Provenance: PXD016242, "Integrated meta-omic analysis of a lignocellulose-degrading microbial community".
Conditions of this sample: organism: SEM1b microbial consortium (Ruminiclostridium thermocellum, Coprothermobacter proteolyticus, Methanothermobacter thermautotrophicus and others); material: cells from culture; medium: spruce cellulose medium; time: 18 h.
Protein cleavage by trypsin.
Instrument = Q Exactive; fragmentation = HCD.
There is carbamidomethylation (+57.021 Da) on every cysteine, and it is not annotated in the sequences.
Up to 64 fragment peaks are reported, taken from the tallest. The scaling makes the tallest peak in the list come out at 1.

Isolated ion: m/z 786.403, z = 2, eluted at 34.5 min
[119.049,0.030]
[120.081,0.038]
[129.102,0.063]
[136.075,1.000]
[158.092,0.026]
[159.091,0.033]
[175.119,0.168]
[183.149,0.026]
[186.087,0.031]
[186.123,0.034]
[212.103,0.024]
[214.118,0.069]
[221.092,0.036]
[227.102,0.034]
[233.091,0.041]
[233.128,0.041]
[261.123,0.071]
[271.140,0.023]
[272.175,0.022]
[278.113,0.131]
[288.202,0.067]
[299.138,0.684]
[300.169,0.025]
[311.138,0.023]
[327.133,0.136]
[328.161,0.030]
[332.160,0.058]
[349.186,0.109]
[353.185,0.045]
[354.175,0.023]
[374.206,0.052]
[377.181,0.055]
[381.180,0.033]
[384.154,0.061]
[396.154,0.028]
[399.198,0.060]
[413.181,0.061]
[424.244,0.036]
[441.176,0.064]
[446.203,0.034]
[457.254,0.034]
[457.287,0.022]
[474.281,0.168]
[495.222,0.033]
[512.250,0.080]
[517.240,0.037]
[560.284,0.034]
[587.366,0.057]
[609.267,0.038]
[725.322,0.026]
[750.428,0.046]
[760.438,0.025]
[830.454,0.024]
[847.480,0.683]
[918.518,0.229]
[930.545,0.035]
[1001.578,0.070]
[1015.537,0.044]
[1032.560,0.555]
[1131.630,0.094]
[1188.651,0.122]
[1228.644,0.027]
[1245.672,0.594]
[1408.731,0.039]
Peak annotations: 175.119: y1 +R | 288.202: y2 +I | 474.281: y3 +W | 587.366: y4 +I | 750.428: y5 +Y | 847.480: y6 +P | 424.244: y6 2+ | 918.518: y7 +A | 1032.560: y8 +N | 1131.630: y9 +V | 1188.651: y10 +G | 1245.672: y11 +G | 1408.731: y12 +Y | 327.133: b2 +YY | 384.154: b3 +G | 441.176: b4 +G | 725.322: b7 +VNA | 158.092: y1-NH3 | 457.254: y3-NH3 | 830.454: y6-NH3 | 1015.537: y8-NH3 | 1228.644: y11-NH3 | 299.138: a2 | 413.181: a4 | 186.087: internal NA | 186.123: internal VN-CO | 214.118: internal VN | 221.092: internal YG | 233.128: internal PY-CO | 261.123: internal PY | 271.140: internal GVN | 272.175: internal IW-CO | 278.113: internal YGG | 300.169: internal IW | 328.161: internal GGVN | 332.160: internal APY | 374.206: internal PYI | 377.181: internal YGGV | 446.203: internal NAPY | 560.284: internal PYIW | 136.075: Imm-Y | 159.091: Imm-W
Sequences that fit:
* YYGGVNAPYIWIR (0.99)
Chemical formula: C77H106N18O18
Monoisotopic mass: 1570.7932 Da
Explained intensity: 86%
Bonds covered: 12 of 12
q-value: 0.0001
From protein: LL-diaminopimelate aminotransferase (dapL, O26158)
Residues: 339-351
Observed mass: 1570.791 Da
Order not fixed by the main ion series: none